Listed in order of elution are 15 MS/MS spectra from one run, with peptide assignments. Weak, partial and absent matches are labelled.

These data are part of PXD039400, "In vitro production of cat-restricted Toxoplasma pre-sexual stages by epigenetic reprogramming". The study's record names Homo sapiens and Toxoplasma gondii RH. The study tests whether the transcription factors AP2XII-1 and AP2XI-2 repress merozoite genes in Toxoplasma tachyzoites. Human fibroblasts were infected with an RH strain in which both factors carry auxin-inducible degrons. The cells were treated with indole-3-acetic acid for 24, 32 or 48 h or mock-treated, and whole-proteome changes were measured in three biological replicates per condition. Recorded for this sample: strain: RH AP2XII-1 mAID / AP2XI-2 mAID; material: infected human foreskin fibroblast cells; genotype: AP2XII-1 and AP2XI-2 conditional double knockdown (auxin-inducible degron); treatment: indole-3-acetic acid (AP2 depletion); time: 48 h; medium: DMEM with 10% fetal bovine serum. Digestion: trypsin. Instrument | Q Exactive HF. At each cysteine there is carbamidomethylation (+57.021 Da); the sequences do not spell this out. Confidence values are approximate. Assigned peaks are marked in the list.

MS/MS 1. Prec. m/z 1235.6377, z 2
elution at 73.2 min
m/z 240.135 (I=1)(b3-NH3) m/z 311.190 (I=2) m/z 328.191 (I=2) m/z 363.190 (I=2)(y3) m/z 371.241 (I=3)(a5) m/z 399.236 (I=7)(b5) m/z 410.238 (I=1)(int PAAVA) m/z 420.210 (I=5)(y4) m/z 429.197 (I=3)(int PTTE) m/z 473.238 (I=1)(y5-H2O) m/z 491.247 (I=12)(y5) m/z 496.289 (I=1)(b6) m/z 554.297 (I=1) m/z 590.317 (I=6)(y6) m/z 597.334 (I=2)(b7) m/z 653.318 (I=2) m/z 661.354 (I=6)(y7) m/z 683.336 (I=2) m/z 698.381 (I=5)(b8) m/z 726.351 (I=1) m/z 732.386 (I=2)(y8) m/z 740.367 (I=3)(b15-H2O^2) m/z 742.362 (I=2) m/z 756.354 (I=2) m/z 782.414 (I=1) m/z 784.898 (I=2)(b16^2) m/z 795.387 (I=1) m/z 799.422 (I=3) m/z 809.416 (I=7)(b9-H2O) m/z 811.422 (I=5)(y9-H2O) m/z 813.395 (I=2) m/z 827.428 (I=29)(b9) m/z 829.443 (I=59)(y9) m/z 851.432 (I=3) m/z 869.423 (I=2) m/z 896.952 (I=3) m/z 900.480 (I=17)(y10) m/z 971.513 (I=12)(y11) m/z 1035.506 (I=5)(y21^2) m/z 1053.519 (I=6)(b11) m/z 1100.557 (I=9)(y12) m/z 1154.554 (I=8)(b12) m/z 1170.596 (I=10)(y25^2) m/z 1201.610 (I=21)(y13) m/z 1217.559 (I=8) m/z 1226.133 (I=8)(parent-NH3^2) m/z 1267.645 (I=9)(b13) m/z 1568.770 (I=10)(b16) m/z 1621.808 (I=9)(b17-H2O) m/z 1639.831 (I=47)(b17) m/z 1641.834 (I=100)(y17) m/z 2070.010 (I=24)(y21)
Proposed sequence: KAGAAPTTEPETLTEAAPAAVAGSEK with an M+2 precursor [confident]

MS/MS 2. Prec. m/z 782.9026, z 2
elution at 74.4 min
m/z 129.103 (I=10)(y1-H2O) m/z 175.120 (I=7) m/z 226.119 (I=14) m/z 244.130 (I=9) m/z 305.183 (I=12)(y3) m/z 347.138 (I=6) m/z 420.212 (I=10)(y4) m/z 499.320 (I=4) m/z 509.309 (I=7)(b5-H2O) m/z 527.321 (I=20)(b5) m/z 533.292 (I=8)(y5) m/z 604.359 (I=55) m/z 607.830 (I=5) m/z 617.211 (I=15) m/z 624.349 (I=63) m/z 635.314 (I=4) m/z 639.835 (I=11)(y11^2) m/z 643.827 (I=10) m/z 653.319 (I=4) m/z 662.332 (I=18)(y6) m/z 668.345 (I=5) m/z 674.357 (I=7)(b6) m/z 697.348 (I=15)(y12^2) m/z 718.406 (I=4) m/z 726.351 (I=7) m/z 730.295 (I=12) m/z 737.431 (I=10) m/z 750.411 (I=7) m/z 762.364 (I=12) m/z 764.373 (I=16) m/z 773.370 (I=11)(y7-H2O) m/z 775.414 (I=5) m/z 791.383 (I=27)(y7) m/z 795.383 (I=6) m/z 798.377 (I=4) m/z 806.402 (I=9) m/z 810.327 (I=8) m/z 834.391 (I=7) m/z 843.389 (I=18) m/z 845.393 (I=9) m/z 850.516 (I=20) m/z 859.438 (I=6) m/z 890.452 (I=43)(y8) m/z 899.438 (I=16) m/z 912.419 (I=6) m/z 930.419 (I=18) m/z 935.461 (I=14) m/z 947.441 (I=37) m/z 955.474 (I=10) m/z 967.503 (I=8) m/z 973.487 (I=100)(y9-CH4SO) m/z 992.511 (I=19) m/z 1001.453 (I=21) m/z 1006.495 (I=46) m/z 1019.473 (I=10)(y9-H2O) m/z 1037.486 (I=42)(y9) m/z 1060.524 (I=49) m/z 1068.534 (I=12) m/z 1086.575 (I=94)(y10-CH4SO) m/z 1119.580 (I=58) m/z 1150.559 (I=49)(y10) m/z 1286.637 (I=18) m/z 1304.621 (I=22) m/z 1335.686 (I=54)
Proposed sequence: GIDKLM[Oxidation]VEELDGTK with an M+1 precursor [confident]

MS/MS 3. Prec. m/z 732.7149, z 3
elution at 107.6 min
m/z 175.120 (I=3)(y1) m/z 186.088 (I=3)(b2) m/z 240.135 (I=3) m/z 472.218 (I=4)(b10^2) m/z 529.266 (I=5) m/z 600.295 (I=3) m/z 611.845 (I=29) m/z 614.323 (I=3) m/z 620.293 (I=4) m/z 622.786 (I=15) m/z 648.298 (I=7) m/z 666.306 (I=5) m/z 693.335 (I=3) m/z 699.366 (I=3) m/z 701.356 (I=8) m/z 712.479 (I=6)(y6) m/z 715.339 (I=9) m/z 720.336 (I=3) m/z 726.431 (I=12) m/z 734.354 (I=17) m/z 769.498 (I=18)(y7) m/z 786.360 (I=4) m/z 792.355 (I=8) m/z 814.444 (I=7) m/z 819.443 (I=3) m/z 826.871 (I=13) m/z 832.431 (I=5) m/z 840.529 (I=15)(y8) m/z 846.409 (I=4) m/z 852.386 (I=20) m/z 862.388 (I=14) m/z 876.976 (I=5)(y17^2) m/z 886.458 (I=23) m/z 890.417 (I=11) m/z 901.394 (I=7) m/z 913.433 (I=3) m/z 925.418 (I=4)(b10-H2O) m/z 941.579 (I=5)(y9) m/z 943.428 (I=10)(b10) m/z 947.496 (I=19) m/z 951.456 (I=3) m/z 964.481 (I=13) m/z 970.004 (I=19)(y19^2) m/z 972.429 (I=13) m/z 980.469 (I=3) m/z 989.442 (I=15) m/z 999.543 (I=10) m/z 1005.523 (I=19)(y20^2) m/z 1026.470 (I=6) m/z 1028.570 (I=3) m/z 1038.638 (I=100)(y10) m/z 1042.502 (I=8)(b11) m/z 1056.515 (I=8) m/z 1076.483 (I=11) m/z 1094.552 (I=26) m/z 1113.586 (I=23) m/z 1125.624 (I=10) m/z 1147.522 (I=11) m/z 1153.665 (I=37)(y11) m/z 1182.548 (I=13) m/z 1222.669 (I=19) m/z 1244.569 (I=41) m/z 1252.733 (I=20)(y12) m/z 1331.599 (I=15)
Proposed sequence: NAAGEADGEKVDPTAGPLLLTR with an M+1 precursor [confident]

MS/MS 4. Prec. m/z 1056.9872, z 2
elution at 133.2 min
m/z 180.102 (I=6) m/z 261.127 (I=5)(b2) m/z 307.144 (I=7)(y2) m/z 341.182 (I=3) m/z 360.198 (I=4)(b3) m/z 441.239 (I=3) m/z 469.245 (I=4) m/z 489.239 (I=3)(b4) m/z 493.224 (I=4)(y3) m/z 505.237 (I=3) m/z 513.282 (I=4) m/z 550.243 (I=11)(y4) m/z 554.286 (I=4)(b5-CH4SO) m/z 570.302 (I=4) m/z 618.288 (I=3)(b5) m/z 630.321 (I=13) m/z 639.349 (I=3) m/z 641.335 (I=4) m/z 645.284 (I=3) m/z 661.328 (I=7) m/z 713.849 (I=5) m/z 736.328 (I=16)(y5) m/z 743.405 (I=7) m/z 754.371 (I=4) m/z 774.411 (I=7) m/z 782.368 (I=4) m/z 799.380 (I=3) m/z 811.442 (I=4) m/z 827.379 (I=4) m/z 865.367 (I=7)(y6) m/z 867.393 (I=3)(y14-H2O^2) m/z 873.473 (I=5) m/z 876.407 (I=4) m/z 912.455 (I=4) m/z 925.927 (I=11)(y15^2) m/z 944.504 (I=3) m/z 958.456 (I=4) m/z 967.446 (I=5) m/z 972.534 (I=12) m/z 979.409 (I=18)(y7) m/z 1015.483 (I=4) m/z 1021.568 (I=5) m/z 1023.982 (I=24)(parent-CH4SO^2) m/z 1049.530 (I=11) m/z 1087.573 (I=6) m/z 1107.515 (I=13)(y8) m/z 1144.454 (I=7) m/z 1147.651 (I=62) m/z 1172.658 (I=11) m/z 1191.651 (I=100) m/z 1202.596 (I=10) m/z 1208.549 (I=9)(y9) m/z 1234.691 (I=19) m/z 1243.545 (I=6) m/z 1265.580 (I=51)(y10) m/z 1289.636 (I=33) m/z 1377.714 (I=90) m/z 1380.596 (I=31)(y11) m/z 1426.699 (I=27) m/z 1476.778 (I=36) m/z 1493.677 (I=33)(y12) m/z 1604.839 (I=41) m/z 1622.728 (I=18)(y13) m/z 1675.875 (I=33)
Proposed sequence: LM[Oxidation]VEELDGTKNEWGWCK with an M+2 precursor [confident]

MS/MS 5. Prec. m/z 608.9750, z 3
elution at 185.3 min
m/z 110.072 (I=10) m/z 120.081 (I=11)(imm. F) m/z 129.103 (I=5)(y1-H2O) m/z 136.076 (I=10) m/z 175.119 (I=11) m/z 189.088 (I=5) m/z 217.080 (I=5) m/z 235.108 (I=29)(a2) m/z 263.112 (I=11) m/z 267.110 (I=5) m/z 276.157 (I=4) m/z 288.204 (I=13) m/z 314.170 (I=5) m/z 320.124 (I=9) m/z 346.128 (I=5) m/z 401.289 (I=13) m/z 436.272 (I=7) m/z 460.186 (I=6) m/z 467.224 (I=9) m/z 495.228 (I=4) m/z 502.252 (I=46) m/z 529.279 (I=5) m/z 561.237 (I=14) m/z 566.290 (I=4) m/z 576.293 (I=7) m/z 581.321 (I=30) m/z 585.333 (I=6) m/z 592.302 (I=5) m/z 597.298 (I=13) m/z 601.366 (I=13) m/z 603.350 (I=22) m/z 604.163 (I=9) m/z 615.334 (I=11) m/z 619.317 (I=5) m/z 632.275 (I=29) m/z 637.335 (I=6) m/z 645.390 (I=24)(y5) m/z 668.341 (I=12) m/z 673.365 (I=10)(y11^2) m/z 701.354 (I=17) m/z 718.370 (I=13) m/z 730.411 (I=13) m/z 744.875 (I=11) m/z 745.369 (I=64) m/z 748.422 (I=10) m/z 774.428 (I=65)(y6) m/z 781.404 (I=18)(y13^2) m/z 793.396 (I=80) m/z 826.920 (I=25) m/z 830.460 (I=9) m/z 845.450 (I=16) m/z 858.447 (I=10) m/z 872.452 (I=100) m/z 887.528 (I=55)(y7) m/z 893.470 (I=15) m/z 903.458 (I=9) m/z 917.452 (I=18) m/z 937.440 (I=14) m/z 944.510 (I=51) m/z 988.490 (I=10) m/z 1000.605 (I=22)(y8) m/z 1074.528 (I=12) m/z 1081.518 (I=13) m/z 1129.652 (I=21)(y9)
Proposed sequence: DFSESEEILEELQKK with an M+1 precursor [confident]

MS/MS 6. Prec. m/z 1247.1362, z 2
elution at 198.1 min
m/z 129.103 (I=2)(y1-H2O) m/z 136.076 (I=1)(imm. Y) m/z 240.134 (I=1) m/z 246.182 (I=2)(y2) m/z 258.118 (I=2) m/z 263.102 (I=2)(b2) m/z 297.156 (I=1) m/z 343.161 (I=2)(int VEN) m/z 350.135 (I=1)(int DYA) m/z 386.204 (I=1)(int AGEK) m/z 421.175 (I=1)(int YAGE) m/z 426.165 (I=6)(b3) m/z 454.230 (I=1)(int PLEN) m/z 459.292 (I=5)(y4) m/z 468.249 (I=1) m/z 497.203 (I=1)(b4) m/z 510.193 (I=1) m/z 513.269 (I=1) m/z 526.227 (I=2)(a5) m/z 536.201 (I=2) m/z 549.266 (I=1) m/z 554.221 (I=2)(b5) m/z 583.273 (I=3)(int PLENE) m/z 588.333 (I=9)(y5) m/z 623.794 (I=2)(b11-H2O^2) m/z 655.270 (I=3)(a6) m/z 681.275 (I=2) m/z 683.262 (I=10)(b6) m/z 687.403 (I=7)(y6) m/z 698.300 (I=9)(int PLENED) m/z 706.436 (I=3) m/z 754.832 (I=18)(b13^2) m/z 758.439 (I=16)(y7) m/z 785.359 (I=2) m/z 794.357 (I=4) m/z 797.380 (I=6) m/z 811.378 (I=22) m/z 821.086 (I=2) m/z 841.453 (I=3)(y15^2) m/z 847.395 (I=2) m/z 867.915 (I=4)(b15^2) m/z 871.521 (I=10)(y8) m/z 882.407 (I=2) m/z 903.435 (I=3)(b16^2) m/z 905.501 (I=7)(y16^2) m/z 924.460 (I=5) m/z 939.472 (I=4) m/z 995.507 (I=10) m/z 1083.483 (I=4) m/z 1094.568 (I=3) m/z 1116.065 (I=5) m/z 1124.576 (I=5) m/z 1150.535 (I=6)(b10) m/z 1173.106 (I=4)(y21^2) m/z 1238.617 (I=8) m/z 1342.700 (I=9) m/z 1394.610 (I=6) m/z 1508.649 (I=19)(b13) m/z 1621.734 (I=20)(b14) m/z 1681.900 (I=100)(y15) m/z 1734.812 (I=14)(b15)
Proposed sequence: FDYAGEKPLENEDIIAVENVVK with an M+1 precursor [confident]

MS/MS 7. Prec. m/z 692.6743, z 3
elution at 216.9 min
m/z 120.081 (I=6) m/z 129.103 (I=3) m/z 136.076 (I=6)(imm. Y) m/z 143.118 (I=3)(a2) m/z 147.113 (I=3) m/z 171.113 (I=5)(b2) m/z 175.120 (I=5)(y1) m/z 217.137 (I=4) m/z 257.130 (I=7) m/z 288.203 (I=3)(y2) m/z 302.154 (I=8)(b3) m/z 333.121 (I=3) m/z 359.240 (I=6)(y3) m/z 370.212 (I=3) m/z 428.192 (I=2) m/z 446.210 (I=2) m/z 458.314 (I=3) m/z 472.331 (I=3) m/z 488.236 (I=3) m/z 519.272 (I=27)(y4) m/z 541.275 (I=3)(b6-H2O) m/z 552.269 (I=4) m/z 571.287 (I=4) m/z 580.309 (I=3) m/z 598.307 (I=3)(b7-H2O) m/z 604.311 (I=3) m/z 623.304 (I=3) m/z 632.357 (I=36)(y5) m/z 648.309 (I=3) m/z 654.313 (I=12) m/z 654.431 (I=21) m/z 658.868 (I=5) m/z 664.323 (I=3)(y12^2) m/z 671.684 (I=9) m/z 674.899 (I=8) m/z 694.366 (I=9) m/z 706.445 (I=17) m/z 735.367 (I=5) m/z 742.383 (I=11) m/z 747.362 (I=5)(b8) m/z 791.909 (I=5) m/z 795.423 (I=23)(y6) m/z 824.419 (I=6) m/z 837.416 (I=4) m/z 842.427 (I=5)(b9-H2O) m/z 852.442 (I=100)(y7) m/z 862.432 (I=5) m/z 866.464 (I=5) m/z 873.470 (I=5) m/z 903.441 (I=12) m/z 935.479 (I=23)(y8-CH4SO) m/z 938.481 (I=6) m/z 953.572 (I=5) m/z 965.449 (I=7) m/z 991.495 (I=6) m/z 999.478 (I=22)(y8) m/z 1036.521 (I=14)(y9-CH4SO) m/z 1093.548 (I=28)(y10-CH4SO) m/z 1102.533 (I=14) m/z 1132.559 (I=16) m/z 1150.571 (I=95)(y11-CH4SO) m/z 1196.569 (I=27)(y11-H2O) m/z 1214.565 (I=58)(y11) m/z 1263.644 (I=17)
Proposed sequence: VAMIGSGMIGGTM[Oxidation]GYLCALR with an M+2 precursor [confident]

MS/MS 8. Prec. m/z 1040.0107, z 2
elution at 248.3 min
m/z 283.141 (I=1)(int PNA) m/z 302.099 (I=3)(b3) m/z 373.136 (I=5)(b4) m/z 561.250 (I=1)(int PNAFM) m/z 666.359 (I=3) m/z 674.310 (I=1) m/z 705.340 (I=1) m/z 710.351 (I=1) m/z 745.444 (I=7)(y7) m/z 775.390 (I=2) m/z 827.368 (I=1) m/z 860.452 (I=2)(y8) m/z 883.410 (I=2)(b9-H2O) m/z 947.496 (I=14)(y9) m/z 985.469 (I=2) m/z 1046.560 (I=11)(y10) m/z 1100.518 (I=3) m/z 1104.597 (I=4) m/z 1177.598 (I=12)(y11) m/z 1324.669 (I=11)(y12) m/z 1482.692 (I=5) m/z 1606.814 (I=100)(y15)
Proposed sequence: DGEAVPNAFMVSDMGVALVR with an M+1 precursor [fairly confident]

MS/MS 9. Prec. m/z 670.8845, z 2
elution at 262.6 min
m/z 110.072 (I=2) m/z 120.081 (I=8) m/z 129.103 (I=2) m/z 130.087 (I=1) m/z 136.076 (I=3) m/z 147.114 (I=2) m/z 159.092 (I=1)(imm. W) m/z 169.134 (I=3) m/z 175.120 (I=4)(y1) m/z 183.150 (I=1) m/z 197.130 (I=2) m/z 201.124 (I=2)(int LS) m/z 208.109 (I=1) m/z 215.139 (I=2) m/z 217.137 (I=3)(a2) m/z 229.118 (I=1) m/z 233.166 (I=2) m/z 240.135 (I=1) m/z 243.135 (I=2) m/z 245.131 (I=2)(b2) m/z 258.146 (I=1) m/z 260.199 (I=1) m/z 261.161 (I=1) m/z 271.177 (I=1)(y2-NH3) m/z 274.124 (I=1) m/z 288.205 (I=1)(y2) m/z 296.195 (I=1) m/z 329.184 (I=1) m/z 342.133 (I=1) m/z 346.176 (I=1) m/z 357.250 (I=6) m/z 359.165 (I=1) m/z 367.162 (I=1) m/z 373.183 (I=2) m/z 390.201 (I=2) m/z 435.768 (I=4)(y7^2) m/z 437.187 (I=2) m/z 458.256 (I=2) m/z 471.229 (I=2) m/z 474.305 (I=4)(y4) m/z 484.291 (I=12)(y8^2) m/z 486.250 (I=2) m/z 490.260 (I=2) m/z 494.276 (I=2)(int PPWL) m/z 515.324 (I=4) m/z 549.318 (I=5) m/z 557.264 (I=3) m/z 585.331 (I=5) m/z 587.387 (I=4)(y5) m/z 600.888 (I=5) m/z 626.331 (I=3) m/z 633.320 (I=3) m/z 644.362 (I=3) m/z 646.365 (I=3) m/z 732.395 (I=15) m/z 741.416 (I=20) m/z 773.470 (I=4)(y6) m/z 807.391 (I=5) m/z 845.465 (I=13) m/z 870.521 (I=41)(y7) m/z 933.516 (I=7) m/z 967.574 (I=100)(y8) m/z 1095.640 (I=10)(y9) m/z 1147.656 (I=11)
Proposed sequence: LMQPPWLSVLR with an M+1 precursor [confident]

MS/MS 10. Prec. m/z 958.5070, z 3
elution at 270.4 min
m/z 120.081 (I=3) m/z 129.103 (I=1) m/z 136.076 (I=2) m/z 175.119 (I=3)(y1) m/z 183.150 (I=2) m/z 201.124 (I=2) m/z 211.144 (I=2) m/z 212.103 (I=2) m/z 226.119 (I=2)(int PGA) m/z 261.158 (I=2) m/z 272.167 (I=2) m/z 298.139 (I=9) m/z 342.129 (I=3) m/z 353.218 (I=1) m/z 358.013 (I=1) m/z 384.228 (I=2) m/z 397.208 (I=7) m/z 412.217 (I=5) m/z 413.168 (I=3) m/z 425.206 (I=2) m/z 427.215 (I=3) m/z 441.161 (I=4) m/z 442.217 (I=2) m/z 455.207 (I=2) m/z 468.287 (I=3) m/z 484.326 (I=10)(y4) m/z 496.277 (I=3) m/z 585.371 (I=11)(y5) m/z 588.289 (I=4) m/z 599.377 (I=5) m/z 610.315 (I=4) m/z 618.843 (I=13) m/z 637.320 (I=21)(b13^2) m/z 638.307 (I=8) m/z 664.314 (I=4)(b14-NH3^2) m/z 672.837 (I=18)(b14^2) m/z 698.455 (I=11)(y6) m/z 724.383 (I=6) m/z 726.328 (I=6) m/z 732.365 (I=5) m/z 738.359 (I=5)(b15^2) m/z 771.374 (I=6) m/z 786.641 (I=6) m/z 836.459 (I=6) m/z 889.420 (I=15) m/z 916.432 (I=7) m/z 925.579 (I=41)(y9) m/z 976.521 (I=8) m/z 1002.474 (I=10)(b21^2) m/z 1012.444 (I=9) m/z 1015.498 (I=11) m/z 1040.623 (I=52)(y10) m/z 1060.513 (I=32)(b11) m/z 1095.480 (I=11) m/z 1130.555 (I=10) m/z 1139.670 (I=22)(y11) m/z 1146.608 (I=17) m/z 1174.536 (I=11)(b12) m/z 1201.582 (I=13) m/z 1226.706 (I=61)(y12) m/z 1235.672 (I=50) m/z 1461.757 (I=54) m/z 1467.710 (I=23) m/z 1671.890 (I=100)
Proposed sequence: DGGQIQHPGAVNVAMAVSVDGGLLTPVLR with an M+2 precursor [fairly confident]

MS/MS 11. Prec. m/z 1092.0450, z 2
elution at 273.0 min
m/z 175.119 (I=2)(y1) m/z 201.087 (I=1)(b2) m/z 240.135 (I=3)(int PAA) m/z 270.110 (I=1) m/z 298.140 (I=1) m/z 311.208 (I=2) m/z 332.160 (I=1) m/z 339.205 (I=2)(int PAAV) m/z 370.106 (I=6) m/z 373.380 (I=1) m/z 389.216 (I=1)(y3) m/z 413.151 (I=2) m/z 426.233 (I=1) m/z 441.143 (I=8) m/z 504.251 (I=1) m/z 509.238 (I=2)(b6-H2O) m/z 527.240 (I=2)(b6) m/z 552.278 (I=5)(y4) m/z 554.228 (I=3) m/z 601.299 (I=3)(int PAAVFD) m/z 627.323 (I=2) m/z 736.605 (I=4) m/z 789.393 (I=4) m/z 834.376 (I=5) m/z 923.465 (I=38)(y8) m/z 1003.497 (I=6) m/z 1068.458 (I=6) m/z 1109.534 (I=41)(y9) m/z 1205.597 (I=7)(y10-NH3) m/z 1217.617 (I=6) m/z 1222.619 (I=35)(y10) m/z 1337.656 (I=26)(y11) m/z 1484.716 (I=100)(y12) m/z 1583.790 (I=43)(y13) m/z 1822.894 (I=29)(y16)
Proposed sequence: AEASPAAVFDLWGTNVYVDR with an M+2 precursor [confident]

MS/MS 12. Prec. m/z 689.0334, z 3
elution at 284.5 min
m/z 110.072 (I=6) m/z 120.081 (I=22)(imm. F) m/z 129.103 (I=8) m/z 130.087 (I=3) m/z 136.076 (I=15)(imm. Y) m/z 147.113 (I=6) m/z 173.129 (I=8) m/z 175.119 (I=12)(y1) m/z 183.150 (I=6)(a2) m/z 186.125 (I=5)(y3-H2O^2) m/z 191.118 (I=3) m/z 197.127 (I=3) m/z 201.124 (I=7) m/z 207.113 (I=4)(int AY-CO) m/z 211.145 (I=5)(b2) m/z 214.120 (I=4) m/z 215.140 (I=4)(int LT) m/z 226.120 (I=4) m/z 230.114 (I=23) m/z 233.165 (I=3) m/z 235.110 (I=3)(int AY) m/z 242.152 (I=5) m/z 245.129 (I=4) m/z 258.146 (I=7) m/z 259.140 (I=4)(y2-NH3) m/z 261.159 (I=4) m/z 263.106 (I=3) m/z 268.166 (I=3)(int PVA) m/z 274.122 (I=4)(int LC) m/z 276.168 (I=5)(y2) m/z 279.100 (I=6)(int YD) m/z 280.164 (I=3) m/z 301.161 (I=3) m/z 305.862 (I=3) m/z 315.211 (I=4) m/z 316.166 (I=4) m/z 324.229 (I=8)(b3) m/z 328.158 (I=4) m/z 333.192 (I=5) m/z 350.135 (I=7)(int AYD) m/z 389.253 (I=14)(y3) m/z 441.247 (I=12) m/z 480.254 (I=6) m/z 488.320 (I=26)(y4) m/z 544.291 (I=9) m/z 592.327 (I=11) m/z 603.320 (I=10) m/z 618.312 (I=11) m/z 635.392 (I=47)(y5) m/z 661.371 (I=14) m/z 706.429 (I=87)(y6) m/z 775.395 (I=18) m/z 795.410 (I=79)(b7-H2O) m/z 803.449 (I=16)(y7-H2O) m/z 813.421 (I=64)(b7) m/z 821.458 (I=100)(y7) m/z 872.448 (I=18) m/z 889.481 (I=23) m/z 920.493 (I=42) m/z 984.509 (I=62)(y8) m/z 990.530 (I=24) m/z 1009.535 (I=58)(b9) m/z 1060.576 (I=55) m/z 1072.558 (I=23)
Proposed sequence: LPLLCESPVAYDAFVLTR with an M+1 precursor [confident]

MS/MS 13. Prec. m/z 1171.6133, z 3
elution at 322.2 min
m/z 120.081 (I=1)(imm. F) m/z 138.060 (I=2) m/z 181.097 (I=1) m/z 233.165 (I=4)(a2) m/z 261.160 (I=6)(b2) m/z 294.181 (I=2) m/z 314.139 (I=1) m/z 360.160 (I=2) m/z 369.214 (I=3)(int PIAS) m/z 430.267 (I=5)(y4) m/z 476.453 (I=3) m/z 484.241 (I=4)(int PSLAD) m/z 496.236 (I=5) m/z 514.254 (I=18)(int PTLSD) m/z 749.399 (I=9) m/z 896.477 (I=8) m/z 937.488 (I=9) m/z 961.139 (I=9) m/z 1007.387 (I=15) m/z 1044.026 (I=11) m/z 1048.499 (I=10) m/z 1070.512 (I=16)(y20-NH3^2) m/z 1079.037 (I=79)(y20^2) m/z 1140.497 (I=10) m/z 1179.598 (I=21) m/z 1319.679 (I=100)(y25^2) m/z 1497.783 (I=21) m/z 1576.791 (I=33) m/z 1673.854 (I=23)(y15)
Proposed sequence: FLVPTLSDPIASLPSLADQLSSSPREEETPVSK with an M+2 precursor [tentative]

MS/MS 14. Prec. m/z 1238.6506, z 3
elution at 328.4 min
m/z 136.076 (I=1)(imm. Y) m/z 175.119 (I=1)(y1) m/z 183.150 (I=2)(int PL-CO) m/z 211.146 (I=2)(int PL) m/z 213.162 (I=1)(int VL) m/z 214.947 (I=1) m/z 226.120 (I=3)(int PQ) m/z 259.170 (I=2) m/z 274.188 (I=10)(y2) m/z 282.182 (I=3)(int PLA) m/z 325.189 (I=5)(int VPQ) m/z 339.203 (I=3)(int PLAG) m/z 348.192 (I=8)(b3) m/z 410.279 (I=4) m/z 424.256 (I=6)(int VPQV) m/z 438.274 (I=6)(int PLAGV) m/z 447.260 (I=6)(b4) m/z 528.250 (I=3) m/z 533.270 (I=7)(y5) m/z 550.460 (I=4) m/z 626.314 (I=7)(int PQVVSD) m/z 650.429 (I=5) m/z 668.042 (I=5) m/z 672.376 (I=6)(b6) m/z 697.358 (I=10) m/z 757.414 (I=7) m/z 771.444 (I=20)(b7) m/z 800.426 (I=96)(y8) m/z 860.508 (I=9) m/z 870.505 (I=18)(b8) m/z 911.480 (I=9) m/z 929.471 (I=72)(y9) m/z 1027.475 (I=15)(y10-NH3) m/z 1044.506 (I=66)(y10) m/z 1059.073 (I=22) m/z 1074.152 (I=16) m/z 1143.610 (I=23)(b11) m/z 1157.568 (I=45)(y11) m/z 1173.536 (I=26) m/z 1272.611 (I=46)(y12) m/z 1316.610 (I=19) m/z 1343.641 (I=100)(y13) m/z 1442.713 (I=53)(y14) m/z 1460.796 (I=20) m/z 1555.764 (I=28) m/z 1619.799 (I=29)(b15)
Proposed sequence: IAYVPQVVSDAPSYEPLAGVVLVADIDEPGIGSDVR with an M+3 precursor [fairly confident]

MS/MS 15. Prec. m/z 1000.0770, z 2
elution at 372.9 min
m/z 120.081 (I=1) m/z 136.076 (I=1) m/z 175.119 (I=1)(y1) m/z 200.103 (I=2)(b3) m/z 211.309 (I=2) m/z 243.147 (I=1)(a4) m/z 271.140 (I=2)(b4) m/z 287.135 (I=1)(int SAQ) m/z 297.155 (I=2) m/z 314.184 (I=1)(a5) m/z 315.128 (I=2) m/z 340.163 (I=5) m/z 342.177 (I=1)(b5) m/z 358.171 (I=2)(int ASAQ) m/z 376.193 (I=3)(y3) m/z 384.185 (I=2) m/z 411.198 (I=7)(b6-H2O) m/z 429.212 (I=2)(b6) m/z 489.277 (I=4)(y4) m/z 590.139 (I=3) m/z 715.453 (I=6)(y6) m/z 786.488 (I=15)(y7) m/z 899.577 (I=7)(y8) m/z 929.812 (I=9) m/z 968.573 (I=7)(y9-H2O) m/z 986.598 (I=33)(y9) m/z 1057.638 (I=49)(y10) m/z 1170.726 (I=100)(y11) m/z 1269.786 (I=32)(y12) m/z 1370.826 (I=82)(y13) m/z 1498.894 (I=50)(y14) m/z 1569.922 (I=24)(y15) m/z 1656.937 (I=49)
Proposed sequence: AAGAASAQTVLASLALLLNSR with an M+1 precursor [confident]